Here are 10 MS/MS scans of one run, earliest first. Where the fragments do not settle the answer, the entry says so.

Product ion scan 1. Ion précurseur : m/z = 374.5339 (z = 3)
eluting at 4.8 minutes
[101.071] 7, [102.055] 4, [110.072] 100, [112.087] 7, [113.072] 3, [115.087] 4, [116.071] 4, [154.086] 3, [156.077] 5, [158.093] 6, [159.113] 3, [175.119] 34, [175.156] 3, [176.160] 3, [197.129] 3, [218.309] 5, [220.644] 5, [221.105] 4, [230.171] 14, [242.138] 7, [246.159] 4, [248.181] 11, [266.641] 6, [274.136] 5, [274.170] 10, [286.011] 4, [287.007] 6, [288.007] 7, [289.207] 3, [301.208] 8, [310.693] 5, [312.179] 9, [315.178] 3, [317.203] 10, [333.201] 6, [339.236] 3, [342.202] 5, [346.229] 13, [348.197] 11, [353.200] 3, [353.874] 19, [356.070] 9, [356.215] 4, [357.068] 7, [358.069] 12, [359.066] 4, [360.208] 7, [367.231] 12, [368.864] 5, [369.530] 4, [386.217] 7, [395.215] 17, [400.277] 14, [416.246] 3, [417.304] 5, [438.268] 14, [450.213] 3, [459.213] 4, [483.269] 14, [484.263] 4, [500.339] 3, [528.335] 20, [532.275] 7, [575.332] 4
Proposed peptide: [TMT6plex]-HAHPAGM[Oxidation]R [strong, 95%]
Calculated monoisotopic mass: 1120.5763 Da; Precursor mass error: +3.2 ppm; Cleavages seen: 5 of 7; Peptide ends: one end was not made by the enzyme
Peak identities:
imm. H: 110.072
y1+: 175.119
cleaved tag: 230.171
b2+: 438.268
y5-CH4SO+: 483.269
b1+: 367.231
imm. R-NH3: 112.087
y5-CH4SO++: 242.138
y4-CH4SO+: 386.217
y1-NH3+: 158.093
prec-NH3+++: 368.864
y5++: 274.136
b3+: 575.332
y4+: 450.213
prec-CH4SO+++: 353.200
y3-CH4SO+: 315.178
a1+: 339.236

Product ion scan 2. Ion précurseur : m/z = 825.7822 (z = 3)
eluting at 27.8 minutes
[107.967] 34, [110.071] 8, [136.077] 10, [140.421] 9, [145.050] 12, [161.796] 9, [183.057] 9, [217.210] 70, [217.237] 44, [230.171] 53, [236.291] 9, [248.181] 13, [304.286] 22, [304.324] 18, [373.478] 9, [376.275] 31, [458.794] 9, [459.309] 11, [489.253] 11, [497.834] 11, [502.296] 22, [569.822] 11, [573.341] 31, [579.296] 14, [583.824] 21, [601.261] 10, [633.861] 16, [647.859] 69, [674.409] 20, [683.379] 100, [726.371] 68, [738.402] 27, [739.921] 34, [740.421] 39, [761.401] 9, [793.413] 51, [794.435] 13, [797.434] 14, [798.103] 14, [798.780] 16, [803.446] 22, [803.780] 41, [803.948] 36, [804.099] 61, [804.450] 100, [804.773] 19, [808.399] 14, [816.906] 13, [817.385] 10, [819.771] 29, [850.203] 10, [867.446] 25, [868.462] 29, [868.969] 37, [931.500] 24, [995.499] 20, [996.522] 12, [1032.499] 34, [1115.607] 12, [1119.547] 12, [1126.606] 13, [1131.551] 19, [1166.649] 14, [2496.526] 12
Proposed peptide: [TMT6plex]-GK[TMT6plex]ETEYQALQETNM[Oxidation]K[TMT6plex] at M+2 [very strong, 99%]
Calculated monoisotopic mass: 2472.3139 Da; Cleavages seen: 8 of 14
Peak identities:
b8++: 683.379
b10++ isotope: 804.450
b7++: 647.859
cleaved tag: 230.171
prec-CH4SO+++: 803.780
b9++ isotope: 740.421
b11++ isotope: 868.969
b10++: 803.948
b9++: 739.921
y1+: 376.275
b11++: 868.462
y4+: 738.402
y5+: 867.446
y6-CH4SO+: 931.500
y5-CH4SO+: 803.446
b5++: 502.296
b6++: 583.824
y6+: 995.499
y4-CH4SO+: 674.409
b6+: 1166.649
y6-H2O++: 489.253
imm. Y: 136.077

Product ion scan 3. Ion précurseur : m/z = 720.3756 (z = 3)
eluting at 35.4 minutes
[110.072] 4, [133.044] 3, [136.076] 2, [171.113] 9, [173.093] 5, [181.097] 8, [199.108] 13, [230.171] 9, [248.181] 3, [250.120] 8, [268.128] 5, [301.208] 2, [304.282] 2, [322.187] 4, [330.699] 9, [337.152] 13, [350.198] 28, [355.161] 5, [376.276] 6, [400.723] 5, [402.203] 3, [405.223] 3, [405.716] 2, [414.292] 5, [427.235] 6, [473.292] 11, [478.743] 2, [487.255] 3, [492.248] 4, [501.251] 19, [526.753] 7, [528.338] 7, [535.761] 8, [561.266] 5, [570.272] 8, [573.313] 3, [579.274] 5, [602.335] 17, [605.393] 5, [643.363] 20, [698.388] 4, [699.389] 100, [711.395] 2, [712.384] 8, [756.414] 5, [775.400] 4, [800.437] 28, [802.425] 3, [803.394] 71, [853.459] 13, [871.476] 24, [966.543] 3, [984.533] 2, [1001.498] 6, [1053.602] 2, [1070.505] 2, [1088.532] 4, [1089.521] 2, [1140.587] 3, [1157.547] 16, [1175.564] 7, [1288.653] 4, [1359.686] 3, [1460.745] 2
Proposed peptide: [TMT6plex]-AINDC[Carbamidomethyl]PTSSLATPED[Dehydrated]K[TMT6plex] [strong, 85%]; else something else [very weak, 15%]
Calculated monoisotopic mass: 2158.0982 Da; Precursor mass error: +3.1 ppm; Cleavages seen: 14 of 15
Peak identities:
y4+: 699.389
b5+: 803.394
y4++: 350.198
y5+: 800.437
y6+: 871.476
b4+: 643.363
y3+: 602.335
b9-H2O+: 1157.547
internal PT: 199.108
y6-H2O+: 853.459
y2+: 473.292
internal PT-CO: 171.113
cleaved tag: 230.171
internal PT-H2O: 181.097
b9+: 1175.564
b3+: 528.338
b7+: 1001.498
y1+: 376.276
y6-H2O++: 427.235
y5++: 400.723
b2+: 414.292
internal AT: 173.093
b8+: 1088.532
a5+: 775.400
b10+: 1288.653
y7-H2O+: 966.543
b11+: 1359.686
imm. C(cam): 133.044
b1+: 301.208
b12+: 1460.745
b8-H2O+: 1070.505

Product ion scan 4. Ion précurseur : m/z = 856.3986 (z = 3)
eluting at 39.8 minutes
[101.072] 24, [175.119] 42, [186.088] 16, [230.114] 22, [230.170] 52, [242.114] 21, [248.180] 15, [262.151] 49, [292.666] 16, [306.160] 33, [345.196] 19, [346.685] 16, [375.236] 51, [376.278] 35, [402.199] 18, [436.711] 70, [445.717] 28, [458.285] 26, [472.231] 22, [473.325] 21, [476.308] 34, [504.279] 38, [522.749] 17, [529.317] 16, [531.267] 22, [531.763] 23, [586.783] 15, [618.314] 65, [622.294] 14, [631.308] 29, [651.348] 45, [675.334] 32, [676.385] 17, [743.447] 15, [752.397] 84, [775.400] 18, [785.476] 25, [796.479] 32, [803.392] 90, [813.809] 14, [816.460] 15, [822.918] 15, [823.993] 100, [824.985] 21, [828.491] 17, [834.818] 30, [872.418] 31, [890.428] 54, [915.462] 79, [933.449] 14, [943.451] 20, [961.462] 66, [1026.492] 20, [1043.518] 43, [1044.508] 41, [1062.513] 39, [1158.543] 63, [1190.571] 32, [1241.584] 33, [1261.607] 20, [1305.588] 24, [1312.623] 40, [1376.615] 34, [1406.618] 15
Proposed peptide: [TMT6plex]-DLC[Carbamidomethyl]GQSATQAM[Oxidation]DQYTFELSR at M+1 [very strong, 99%]
Calculated monoisotopic mass: 2565.1678 Da; Cleavages seen: 19 of 19
Peak identities:
b5+: 803.392
y6+: 752.397
y7+: 915.462
b7+: 961.462
b3+: 618.314
y9+: 1158.543
b6+: 890.428
cleaved tag: 230.170
y3+: 375.236
y2+: 262.151
y5+: 651.348
y8+: 1043.518
y1+: 175.119
b8-H2O+: 1044.508
y11-CH4SO+: 1312.623
b8+: 1062.513
y4+: 504.279
y11+: 1376.615
y10-CH4SO+: 1241.584
b4+: 675.334
b9+: 1190.571
b6-H2O+: 872.418
b2+: 458.285
y10+: 1305.588
imm. Q: 101.072
internal TQ: 230.114
y8-NH3+: 1026.492
b10+: 1261.607
b7-H2O+: 943.451
b1+: 345.196
a5+: 775.400
internal GQ: 186.088

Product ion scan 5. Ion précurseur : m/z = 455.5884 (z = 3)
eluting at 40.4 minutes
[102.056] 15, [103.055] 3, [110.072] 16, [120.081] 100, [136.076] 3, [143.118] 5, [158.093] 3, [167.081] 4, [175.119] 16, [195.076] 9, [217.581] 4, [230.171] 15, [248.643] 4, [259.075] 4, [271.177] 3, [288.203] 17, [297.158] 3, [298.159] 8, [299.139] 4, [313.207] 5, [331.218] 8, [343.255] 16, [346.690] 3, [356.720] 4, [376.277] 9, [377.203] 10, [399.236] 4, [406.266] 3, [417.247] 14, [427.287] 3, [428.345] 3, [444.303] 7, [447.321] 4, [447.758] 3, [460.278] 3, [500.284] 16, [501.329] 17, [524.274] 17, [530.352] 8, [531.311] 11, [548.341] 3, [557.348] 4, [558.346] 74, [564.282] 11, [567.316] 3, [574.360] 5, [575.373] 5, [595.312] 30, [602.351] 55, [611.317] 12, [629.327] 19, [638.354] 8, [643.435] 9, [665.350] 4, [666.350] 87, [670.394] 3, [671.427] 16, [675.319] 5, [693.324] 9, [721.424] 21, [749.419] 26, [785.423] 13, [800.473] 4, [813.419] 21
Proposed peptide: [TMT6plex]-TLGGLEM[Oxidation]ELR at M+1 [very strong, 99%]
Calculated monoisotopic mass: 1362.7380 Da; Cleavages seen: 9 of 9
Peak identities:
b4+: 558.346
y5-CH4SO+: 629.327
b3+: 501.329
y2+: 288.203
y4-CH4SO+: 500.284
b5+: 671.427
y1+: 175.119
imm. E: 102.056
cleaved tag: 230.171
y3+: 417.247
y4+: 564.282
y5+: 693.324
a5+: 643.435
b1+: 331.218
a4+: 530.352
b2+: 444.303
y5-H2O+: 675.319
b6+: 800.473
y3-H2O+: 399.236
y1-NH3+: 158.093
y2-NH3+: 271.177

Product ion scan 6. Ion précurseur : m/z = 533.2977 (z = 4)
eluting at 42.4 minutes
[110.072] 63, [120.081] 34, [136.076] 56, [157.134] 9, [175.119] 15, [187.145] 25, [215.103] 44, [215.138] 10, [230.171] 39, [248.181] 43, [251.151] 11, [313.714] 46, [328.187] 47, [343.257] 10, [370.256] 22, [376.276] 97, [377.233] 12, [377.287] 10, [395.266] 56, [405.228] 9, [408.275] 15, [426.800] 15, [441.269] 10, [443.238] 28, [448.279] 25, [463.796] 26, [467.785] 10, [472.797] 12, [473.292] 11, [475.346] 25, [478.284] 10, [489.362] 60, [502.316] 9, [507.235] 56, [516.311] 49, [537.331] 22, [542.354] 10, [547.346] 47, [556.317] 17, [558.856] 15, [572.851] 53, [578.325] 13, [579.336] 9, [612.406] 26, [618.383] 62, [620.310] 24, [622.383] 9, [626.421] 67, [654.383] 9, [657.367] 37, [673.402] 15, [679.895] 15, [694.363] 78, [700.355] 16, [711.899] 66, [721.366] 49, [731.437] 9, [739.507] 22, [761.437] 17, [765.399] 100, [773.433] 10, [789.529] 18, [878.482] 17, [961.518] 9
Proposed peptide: [TMT6plex]-FAVALDSDQN[Deamidated]NIHVK[TMT6plex] [weak, 45%]; else [TMT6plex]-FAVALDSDQNN[Deamidated]IHVK[TMT6plex] [weak, 40%]; else [TMT6plex]-FAVALDSDQ[Deamidated]NNIHVK[TMT6plex] [very weak, 10%]
Same sequence; the site is what is uncertain.
Peak identities under the best match:
y1+: 376.276
imm. H: 110.072
b4+: 618.383
b3+: 547.346
cleaved tag: 230.171
imm. F: 120.081
y3+: 612.406
y2+: 475.346
b2+: 448.279
y10++: 700.355

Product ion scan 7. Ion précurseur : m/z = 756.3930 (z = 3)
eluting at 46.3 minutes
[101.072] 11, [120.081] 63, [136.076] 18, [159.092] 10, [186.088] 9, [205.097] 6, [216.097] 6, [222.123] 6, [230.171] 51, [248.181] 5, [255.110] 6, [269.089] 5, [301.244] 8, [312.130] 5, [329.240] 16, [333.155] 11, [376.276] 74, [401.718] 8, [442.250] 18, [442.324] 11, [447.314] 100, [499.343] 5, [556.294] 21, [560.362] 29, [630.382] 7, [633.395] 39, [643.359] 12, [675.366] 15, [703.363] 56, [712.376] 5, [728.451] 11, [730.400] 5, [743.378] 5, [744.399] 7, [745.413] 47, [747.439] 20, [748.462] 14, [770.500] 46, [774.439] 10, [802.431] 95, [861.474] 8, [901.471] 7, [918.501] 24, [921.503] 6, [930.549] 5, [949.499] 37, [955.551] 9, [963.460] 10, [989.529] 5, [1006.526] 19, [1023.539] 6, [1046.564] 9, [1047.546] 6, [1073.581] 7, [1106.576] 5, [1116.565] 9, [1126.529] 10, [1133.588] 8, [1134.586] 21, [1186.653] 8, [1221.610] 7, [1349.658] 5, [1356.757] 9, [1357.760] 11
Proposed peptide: [TMT6plex]-PDNFVFGQSGAGNNWAK[TMT6plex] [very strong, 99%]
Calculated monoisotopic mass: 2266.1537 Da; Precursor mass error: +1.5 ppm; Cleavages seen: 15 of 16
Peak identities:
y2+: 447.314
b5+: 802.431
y1+: 376.276
imm. F: 120.081
b4+: 703.363
cleaved tag: 230.171
y3+: 633.395
b6+: 949.499
y6+: 918.501
b3+: 556.294
b8+: 1134.586
y4+: 747.439
b7+: 1006.526
b2+: 442.250
a4+: 675.366
imm. Q: 101.072
internal FGQ: 333.155
a5+: 774.439
imm. W: 159.092
y8+: 1046.564
internal GQ: 186.088
b8-H2O+: 1116.565
y9+: 1133.588
y5+: 861.474
y6-NH3+: 901.471
b9+: 1221.610
a6+: 921.503
internal QS: 216.097
internal FG: 205.097
y4-NH3+: 730.400
b11+: 1349.658
y7+: 989.529

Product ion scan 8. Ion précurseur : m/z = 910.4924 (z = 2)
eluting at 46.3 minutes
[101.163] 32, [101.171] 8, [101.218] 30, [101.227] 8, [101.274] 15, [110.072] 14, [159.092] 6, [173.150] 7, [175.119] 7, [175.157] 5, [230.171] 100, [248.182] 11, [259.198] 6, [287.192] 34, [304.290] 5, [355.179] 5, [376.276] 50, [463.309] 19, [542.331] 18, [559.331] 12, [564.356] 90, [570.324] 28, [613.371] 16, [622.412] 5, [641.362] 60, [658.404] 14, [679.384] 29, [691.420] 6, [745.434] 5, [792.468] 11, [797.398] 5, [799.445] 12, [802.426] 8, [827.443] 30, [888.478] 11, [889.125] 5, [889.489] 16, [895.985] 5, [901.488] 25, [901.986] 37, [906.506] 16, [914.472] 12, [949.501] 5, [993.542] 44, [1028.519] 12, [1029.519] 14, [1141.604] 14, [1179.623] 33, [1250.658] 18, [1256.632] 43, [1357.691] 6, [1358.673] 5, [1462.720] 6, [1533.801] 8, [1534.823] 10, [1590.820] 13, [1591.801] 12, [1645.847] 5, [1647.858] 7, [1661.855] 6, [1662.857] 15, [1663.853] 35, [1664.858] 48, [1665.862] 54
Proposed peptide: [TMT6plex]-GPWAWSNIDTSK[TMT6plex] [very strong, 99%]
Calculated monoisotopic mass: 1818.9670 Da; Precursor mass error: +1.8 ppm; Cleavages seen: 10 of 11; Peptide ends: one end was not made by the enzyme
Peak identities:
cleaved tag: 230.171
y3+: 564.356
b4+: 641.362
y1+: 376.276
y7+: 993.542
b9+: 1256.632
prec-NH3++: 901.986
b1+: 287.192
y8+: 1179.623
b5+: 827.443
y4+: 679.384
b3+: 570.324
prec-H2O++: 901.488
y2+: 463.309
a3+: 542.331
y9+: 1250.658
a4+: 613.371
y6+: 906.506
y6-NH3+: 889.489
b8+: 1141.604
b7+ isotope: 1029.519
b6+: 914.472
a5+: 799.445
b7+: 1028.519
y5+: 792.468
y11+: 1533.801
a1+: 259.198
b10+: 1357.691
imm. W: 159.092
internal PWA: 355.179

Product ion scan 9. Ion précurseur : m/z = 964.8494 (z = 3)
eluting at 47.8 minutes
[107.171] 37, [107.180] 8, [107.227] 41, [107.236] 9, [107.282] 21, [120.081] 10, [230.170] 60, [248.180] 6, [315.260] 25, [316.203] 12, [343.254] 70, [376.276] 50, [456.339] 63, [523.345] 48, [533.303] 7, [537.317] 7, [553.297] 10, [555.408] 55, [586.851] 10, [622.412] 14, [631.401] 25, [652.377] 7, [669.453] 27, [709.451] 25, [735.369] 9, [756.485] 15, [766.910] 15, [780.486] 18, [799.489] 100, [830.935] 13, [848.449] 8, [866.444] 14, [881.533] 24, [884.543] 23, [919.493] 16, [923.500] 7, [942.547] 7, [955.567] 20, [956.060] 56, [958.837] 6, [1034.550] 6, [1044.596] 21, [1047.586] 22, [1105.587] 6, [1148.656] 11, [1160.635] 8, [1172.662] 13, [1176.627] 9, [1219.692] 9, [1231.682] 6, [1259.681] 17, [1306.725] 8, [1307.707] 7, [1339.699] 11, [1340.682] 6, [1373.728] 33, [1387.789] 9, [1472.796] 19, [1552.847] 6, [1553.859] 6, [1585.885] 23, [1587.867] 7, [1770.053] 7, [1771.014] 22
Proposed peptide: [TMT6plex]-K[TMT6plex]VEEEVMNDQALQALSDSLGTR at M+1 [strong, 90%]
Calculated monoisotopic mass: 2890.5112 Da; Cleavages seen: 10 of 21
Peak identities:
cleaved tag: 230.170
y9+: 919.493
b9++: 766.910
b11++: 866.444
b10++: 830.935
b6++: 586.851
y7+: 735.369
y8+: 848.449
y11+: 1160.635
b5++: 537.317
y5+: 533.303
b7++: 652.377
y12+: 1231.682
prec-NH3+++: 958.837

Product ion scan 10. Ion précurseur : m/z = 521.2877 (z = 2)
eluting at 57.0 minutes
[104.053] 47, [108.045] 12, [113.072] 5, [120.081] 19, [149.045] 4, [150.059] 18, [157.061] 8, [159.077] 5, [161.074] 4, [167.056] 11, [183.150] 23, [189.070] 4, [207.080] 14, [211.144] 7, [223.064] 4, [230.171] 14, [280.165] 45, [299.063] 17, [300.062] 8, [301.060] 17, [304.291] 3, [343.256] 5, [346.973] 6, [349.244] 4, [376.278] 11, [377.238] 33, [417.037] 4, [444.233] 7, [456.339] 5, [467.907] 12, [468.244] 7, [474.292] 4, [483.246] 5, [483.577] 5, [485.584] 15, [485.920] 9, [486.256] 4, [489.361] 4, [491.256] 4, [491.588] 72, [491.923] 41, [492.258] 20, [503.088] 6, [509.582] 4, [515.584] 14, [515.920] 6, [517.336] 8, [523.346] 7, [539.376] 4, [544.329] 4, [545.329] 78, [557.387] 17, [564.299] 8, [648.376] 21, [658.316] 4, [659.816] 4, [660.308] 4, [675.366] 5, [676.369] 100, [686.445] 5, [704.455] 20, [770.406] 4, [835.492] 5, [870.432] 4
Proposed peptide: [TMT6plex]-LLTFMGM [strong, 85%]; else something else [very weak, 15%]
Calculated monoisotopic mass: 1040.5602 Da; Precursor mass error: +0.7 ppm; Cleavages seen: 6 of 6; Peptide ends: one end was not made by the enzyme
Peak identities:
imm. M: 104.053
b4+: 704.455
imm. F: 120.081
y1+: 150.059
b3+: 557.387
cleaved tag: 230.171
y2+: 207.080
b2+: 456.339
b4-H2O+: 686.445
b5+: 835.492
b1+: 343.256
y2-H2O+: 189.070
b3-H2O+: 539.376

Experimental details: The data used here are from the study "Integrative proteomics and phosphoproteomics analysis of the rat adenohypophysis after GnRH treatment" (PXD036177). Source organism: Rattus norvegicus. Sample details: material: adenohypophysis; multiplexed conditions: negative control and GnRH (gonadorelin) treated. Proteins were subjected to digestion with trypsin. Acquisition details: instrument Q Exactive HF, fragmentation HCD.